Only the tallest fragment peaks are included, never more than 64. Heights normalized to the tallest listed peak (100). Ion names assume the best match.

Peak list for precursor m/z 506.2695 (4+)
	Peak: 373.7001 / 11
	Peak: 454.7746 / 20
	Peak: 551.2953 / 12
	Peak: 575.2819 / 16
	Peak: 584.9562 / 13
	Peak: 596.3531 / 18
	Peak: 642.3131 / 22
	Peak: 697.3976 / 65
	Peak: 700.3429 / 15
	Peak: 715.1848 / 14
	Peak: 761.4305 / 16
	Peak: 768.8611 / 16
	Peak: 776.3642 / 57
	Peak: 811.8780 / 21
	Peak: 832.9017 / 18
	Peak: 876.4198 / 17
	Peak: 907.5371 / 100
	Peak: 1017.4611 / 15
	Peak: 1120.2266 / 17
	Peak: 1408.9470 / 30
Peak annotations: 596.35 is y_5; 697.40 is y_6; 907.54 is y_8
Call: LKDQEADSEVPITVNHVK [60%]
Measured neutral mass: 2021.049 Da

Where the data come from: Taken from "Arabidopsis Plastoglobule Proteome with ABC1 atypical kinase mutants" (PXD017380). Species of origin: Arabidopsis thaliana. Sample details: strain: Col-0; time: 2.5 weeks growth; medium: soil, 16 hour photoperiod. The peptides come from proteins digested with trypsin. The experiment used Q Exactive as its mass spectrometer.